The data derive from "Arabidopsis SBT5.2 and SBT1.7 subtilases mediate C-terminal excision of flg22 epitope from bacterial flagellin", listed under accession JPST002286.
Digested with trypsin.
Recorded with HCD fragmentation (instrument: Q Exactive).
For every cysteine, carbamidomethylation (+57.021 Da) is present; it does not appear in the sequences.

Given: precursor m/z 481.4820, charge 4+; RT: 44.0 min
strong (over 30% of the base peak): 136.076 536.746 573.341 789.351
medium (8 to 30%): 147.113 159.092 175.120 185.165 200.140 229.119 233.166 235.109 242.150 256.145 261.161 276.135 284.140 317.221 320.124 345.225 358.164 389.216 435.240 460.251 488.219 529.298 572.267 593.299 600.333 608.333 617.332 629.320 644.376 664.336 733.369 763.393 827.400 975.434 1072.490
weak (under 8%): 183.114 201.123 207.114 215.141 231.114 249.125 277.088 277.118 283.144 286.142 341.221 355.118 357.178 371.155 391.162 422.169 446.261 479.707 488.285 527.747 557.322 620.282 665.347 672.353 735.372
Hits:
#1 GALVEFYAPWCGHCKK, 99%
Calculated monoisotopic mass: 1921.8967 Da
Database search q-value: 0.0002
Residues whose order the peaks leave open: G1-L3, E5-F6, G12-H13, C14-K15
Ions assigned: 136.076 is imm Y; 147.113 is y1; 159.092 is imm W; 242.150 is b3; 341.221 is b4; 355.118 is CGH internal; 358.164 is y8³⁺; 435.240 is y3; 479.707 is y7-NH3²⁺; 488.219 is y7²⁺; 536.746 is y8²⁺; 572.267 is y9²⁺; 617.332 is b6; 629.320 is y5; 789.351 is y6; 975.434 is y7; 1072.490 is y8
Apparently also in the isolation window: GDFAIDIGR/2 at m/z 482.25, with 175.120 is y1; 320.124 is b3; 345.225 is y3; 391.162 is b4; 460.251 is y4; 573.341 is y5; 644.376 is y6